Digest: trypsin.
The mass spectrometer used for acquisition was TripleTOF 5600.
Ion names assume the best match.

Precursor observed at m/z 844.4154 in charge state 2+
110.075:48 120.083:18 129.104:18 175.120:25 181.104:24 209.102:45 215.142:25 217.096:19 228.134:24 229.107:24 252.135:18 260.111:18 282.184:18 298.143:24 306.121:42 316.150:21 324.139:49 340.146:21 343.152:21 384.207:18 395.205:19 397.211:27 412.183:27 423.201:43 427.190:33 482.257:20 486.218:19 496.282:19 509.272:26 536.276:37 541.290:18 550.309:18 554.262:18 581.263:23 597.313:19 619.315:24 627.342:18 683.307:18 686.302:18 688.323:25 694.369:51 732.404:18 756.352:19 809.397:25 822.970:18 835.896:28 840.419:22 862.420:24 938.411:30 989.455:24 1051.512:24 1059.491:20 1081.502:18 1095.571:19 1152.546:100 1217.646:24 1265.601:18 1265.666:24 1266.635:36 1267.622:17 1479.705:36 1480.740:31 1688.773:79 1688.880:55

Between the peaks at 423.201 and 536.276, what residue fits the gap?
Spacing 113.075 -> leucine or isoleucine (L/I), residue mass 113.084.

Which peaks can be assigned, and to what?
y1 +R = 175.120; y4 +ENY = 581.263; y7 +EDL = 938.411; y8 +I = 1051.512; y9 +T = 1152.546; y12 +DVI = 1479.705; b2 +HA = 209.102; b4 +DV = 423.201; b5 +I = 536.276; b3-H2O = 306.121; b6-H2O = 619.315; b7-H2O = 732.404; a2 = 181.104; prec-NH3²⁺ = 835.896

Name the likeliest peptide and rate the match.
HADVITIEDLENYR
How sure: 99%